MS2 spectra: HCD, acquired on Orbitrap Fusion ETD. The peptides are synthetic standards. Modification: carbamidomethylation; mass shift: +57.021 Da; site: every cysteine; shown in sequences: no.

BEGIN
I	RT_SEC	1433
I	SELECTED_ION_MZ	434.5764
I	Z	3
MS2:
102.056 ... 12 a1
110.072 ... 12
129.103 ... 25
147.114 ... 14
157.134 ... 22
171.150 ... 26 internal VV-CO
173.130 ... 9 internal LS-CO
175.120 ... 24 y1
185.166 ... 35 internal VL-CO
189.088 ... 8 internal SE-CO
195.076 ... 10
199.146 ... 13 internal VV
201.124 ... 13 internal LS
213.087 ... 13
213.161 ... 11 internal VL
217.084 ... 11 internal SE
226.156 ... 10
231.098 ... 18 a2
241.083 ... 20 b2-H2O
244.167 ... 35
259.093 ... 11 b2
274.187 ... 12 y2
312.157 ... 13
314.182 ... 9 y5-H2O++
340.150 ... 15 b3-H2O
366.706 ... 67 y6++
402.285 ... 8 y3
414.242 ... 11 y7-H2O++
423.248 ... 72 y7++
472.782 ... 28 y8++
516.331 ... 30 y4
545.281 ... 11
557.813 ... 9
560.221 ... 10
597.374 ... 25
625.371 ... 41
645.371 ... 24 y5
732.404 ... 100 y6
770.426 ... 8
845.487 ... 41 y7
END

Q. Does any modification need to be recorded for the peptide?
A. No, nothing to report.

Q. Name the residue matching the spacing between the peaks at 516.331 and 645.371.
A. Measured gap 129.040 versus residue mass 129.043: a match to glutamate (E).

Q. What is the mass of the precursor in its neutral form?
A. The calculation (m/z − 1.00728) × 3 returns 1300.707 Da.

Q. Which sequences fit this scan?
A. EEVVLSENKVR, 0.99

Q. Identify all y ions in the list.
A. y1, y2, y3, y4, y5, y6, y7 and y8.

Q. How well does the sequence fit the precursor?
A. Using the theoretical m/z of 434.5735, one obtains an error of +6.7 ppm.